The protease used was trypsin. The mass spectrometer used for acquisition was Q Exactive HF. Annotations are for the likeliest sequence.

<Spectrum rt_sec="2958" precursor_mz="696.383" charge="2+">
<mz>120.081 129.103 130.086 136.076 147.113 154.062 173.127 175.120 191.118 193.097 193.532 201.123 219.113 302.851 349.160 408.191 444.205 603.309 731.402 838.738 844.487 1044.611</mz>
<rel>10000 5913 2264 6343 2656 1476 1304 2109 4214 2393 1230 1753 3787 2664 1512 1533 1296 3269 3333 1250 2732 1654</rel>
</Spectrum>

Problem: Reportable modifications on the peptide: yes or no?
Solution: None to report.

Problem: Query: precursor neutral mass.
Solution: From (m/z − 1.00728) × 2 we get 1390.751 Da.

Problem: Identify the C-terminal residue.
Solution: That is lysine (K).

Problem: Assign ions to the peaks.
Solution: 147.11: y1 +K, 603.31: y6, 731.40: y7 +K, 844.49: y8 +L, 1044.61: y10 +SL, 219.11: b2 +FA, 129.10: y1-18, 130.09: y1-17, 444.21: y4-17, 191.12: a2, 173.13: SL-28 internal, 201.12: SL internal, 120.08: imm(F)

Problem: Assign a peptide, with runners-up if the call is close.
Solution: FAESLLKAAQGEK, 0.99

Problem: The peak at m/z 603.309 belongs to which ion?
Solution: The peak at m/z 603.309 is y6: the last 6 residues (AAQGEK), charge 1+.

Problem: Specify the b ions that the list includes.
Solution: b2.